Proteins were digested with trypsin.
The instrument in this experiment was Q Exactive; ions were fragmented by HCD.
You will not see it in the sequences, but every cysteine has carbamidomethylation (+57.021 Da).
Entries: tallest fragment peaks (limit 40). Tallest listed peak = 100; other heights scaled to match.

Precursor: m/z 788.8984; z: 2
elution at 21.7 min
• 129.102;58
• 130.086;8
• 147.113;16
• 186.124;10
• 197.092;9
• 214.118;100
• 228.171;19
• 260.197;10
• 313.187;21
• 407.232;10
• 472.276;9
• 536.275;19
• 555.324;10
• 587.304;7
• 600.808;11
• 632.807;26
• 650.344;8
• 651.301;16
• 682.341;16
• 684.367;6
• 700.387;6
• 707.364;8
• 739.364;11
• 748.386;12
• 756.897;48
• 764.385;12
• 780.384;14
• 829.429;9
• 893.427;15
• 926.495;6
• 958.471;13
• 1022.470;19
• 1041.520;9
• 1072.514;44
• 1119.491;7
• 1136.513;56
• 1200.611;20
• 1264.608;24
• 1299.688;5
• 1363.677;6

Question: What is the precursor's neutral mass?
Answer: Applying (m/z − 1.00728) × 2 yields 1575.782 Da.

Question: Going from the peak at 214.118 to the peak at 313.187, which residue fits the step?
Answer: Gap: 99.069 | Match: valine (V) | Residue mass: 99.068

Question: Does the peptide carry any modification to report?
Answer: Yes. To be listed: oxidation on M11.

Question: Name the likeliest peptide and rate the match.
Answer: VNVKNEEIDEM(ox)IK (99%)

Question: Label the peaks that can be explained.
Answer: y1 at 147.11; y2 at 260.20; y3 at 407.23; y4 at 536.28; y5 at 651.30; y6 at 764.39; y7 at 893.43; y8 at 1022.47; y9 at 1136.51; y10 at 1264.61; y10++ at 632.81; y11 at 1363.68; y11++ at 682.34; y12++ at 739.36; b2 at 214.12; b3 at 313.19; b5 at 555.32; b6 at 684.37; b8 at 926.50; b9 at 1041.52; y1-H2O at 129.10; y1-NH3 at 130.09; y4-CH4SO at 472.28; y5-CH4SO at 587.30; y6-CH4SO at 700.39; y7-CH4SO at 829.43; y8-CH4SO at 958.47; y9-CH4SO at 1072.51; y9-NH3 at 1119.49; y10-CH4SO at 1200.61; y10-CH4SO++ at 600.81; y11-CH4SO++ at 650.34; y12-CH4SO++ at 707.36; b2-NH3 at 197.09; a2 at 186.12; p-CH4SO++ at 756.90; p-NH3++ at 780.38; internal VK at 228.17

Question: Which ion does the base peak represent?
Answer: Ion b2 is the peak at m/z 214.118: the first 2 residues (VN), charge 1+.